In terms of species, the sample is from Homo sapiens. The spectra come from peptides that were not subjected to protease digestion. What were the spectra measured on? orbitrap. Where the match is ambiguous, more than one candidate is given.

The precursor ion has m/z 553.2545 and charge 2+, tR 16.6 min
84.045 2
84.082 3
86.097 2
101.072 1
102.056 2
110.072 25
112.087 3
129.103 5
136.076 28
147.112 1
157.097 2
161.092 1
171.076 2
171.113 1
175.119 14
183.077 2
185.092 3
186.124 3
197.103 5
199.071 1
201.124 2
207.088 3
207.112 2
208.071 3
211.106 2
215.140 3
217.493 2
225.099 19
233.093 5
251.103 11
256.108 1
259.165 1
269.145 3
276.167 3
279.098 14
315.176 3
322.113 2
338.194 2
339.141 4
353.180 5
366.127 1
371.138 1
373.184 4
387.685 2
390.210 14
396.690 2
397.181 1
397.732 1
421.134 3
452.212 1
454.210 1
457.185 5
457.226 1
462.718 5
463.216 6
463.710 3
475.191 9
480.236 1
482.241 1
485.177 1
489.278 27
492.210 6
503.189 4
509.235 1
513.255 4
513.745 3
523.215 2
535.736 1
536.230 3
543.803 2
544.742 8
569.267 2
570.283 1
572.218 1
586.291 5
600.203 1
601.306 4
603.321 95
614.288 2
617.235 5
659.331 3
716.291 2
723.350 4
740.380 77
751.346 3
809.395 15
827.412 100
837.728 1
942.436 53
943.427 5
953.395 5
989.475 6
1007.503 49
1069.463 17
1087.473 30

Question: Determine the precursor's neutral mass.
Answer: 1104.494 Da, i.e. (m/z − 1.00728) × 2.

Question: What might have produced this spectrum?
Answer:
  YDSHNVNTR (99%)

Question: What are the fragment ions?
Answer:
y7 827.41
y5 603.32
y6 740.38
y8 942.44
Y immonium 136.08
y4 489.28
H immonium 110.07
int(SH) 225.10
y7-H2O 809.40
y3 390.21
y1 175.12
b2 279.10
a2 251.10
a4 475.19
parent-NH3 2+ 544.74
b5 617.24
y5-NH3 586.29
int(SH-CO) 197.10
y8-H2O 2+ 462.72
y3-NH3 373.18
b4 503.19
int(SHN) 339.14
y6-NH3 723.35
y2 276.17
R-NH3 immonium 112.09
int(SH-H2O) 207.09
b3 366.13
b5-NH3 600.20
b4-H2O 485.18